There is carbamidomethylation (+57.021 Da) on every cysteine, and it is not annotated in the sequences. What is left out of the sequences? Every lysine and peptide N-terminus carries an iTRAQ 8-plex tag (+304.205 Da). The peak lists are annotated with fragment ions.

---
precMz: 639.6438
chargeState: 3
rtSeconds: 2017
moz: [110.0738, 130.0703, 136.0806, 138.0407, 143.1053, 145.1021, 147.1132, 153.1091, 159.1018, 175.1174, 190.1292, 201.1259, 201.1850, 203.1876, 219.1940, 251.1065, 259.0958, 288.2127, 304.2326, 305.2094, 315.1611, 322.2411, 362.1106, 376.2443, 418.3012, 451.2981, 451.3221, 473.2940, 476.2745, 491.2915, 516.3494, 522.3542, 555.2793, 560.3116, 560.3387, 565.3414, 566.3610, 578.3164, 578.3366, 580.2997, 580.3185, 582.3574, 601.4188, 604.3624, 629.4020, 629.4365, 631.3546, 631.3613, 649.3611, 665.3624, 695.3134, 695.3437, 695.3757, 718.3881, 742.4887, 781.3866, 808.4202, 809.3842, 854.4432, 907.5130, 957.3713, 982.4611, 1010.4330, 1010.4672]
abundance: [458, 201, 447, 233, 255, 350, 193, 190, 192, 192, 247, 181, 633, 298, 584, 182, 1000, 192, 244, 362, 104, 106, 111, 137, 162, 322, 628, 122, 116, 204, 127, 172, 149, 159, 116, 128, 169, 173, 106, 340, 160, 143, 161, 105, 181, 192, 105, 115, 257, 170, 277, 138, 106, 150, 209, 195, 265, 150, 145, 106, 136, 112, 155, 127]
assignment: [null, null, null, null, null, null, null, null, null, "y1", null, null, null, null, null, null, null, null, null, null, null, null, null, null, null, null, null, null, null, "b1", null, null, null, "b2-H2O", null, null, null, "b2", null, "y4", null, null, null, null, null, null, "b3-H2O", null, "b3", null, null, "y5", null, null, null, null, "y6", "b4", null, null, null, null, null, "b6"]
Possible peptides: {"WSACSNVLDYELR": 0.90}
Modified residues: only the fixed ones
Molecular formula: C77[13C]7H129N22[15N]O26S
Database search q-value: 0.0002
Measured neutral mass: 1915.910 Da

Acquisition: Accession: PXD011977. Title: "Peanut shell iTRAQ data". The material is from Arachis hypogaea. Sample conditions: run type: fraction series; material: shell; extract: high-pH reversed-phase peptide fraction; itraq channels: mixed treatment conditions. Proteins were proteolysed with trypsin. Source instrument: TripleTOF 5600.